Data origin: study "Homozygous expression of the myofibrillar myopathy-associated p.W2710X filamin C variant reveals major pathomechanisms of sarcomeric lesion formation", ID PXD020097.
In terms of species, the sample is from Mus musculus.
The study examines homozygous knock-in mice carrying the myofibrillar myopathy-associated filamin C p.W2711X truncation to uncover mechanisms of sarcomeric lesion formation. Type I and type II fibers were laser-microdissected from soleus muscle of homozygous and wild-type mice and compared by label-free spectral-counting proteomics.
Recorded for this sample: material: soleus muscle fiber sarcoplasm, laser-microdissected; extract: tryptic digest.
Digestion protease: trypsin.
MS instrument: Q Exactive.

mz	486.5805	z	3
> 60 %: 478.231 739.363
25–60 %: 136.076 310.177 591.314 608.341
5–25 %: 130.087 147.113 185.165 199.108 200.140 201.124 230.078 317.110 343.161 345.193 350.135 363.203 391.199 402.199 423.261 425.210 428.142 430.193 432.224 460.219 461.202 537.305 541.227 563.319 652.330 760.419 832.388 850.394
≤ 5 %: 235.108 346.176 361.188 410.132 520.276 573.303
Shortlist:
1. KAYDLQSDNLYK - 99%
Modifications: none; Chemical formula: C65H100N16O22; Calculated monoisotopic mass: 1456.7198 Da; Precursor error: -0.1 ppm; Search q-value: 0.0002; From protein: Nebulin (Neb, A0A571BF58); Position in protein: 3612-3623; Organism: Mus musculus; Measured neutral mass: 1456.720 Da
Fragment matches:
147.113 → y1
310.177 → y2
423.261 → y3
537.305 → y4
652.330 → y5
739.363 → y6
200.140 → b2
363.203 → b3
478.231 → b4
591.314 → b5
130.087 → y1-NH3
520.276 → y4-NH3
850.394 → y7-NH3
425.210 → y7-H2O++
345.193 → b3-H2O
346.176 → b3-NH3
460.219 → b4-H2O
461.202 → b4-NH3
573.303 → b5-H2O
563.319 → a5
230.078 → internal DN
235.108 → internal AY
317.110 → internal SDN
343.161 → internal DNL
350.135 → internal AYD
391.199 → internal NLY
430.193 → internal SDNL
136.076 → imm Y